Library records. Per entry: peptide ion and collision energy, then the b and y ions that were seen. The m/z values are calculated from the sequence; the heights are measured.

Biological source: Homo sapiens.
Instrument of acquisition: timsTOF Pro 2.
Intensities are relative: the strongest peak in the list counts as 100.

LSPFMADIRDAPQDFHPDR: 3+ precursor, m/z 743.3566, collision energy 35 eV
262.63 : 22 (y4++)
290.15 : 16 (y2)
336.17 : 11 (y5++)
387.20 : 26 (y3)
393.68 : 14 (y6++)
457.71 : 9 (y7++)
506.24 : 14 (y8++)
524.26 : 3 (y4)
541.75 : 21 (y9++)
576.29 : 14 (b5)
599.27 : 7 (y10++)
609.30 : 14 (b11++)
671.33 : 7 (y5)
677.32 : 100 (y11++)
733.86 : 6 (y12++)
786.35 : 23 (y6)
791.37 : 16 (y13++)
826.89 : 41 (y14++)
892.41 : 19 (y15++)
914.41 : 3 (y7)
921.44 : 3 (b16++)
965.95 : 48 (y16++)
1011.46 : 3 (y8)
1014.47 : 42 (y17++)
1027.48 : 18 (b18++)
1057.99 : 9 (y18++)
1082.50 : 3 (y9)
1146.56 : 3 (b10)
1197.53 : 6 (y10)
1217.60 : 6 (b11)
1442.71 : 3 (b13)
1557.74 : 8 (b14)

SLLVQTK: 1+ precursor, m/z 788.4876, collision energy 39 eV
248.16 : 65 (y2)
314.21 : 39 (b3)
376.22 : 100 (y3)
413.28 : 68 (b4)
475.29 : 37 (y4)
541.33 : 21 (b5)
588.37 : 98 (y5)
642.38 : 84 (b6)

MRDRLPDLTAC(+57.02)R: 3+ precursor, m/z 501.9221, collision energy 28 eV
280.14 : 39 (b4++)
335.15 : 18 (y2)
406.19 : 64 (y3)
442.72 : 100 (b7++)
507.23 : 44 (y4)
549.79 : 33 (b9++)
551.30 : 87 (y9++)
559.28 : 35 (b4)
585.31 : 48 (b10++)
608.81 : 15 (y10++)
620.32 : 19 (y5)
665.32 : 8 (b11++)
735.35 : 27 (y6)
945.48 : 8 (y8)

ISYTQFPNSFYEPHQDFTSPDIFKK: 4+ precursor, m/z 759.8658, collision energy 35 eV
374.22 : 48 (y6++)
535.36 : 45 (y4)
593.29 : 73 (b5)
740.36 : 25 (b6)
747.44 : 32 (y6)
780.40 : 9 (y13++)
834.47 : 8 (y7)
844.92 : 40 (y14++)
856.39 : 21 (b14++)
926.45 : 98 (y15++)
935.52 : 20 (y8)
951.46 : 9 (b8)
999.98 : 51 (y16++)
1043.50 : 100 (y17++)
1100.52 : 31 (y18++)
1149.05 : 42 (y19++)
1222.58 : 31 (y20++)
1325.67 : 8 (y11)

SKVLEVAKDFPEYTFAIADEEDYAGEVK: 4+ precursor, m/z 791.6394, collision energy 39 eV
246.18 : 34 (y2)
315.20 : 36 (b3)
364.22 : 39 (b7++)
375.22 : 59 (y3)
428.29 : 7 (b4)
432.25 : 100 (y4)
503.28 : 62 (y5)
557.33 : 8 (b5)
559.32 : 29 (b10++)
607.84 : 26 (b11++)
613.26 : 26 (y11++)
656.40 : 32 (b6)
666.35 : 24 (y6)
672.36 : 38 (b12++)
727.43 : 22 (b7)
753.90 : 14 (b13++)
781.37 : 16 (y7)
804.42 : 22 (b14++)
877.95 : 24 (b15++)
910.42 : 57 (y8)
913.47 : 35 (b16++)
970.01 : 43 (b17++)
970.56 : 38 (b9)
1039.46 : 38 (y9)
1117.63 : 28 (b10)
1154.48 : 51 (y10)
1225.52 : 37 (y11)
1338.61 : 7 (y12)
1343.72 : 7 (b12)
1409.64 : 32 (y13)

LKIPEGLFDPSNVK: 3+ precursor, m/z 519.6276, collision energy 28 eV
242.19 : 36 (b2)
272.66 : 66 (y5++)
355.27 : 46 (b3)
360.22 : 40 (y3)
447.26 : 75 (y4)
449.77 : 37 (b8++)
544.31 : 52 (y5)
638.39 : 100 (b6)
659.34 : 44 (y6)
751.47 : 47 (b7)
919.49 : 28 (y8)
976.51 : 39 (y9)

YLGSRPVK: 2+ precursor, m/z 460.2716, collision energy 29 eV
277.15 : 6 (b2)
343.23 : 7 (y3)
499.34 : 4 (y4)
586.37 : 12 (y5)
643.39 : 100 (y6)
674.36 : 8 (b6)
756.47 : 15 (y7)
773.43 : 9 (b7)